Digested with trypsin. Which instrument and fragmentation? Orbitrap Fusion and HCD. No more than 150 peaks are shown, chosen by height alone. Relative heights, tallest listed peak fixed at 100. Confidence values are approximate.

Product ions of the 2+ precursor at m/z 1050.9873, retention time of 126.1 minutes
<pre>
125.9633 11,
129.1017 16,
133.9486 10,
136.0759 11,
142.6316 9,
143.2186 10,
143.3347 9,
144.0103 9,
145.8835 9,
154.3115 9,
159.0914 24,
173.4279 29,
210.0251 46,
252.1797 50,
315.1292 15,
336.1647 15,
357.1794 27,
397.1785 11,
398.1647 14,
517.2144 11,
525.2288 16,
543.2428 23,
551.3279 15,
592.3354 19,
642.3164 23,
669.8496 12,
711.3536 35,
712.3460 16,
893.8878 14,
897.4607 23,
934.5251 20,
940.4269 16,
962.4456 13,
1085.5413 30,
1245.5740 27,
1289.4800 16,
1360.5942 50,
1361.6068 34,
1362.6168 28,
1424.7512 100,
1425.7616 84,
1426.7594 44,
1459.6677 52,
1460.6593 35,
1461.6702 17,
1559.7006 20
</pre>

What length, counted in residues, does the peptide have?
It has 19 residues.

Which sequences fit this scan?
LDQADVVDC(+57.02)STSVC(+57.02)GELPK(+8.01)
Certainty: 0.99

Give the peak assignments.
252.1797: y2
315.1292: internal DQA
357.1794: b3
525.2288: b5-H2O
543.2428: b5
551.3279: y5
642.3164: b6
711.3536: y6
897.4607: y8
1085.5413: y10
1245.5740: y11
1360.5942: y12
1361.6068: y12 isotope
1362.6168: y12 2nd isotope
1459.6677: y13
1460.6593: y13 isotope
1461.6702: y13 2nd isotope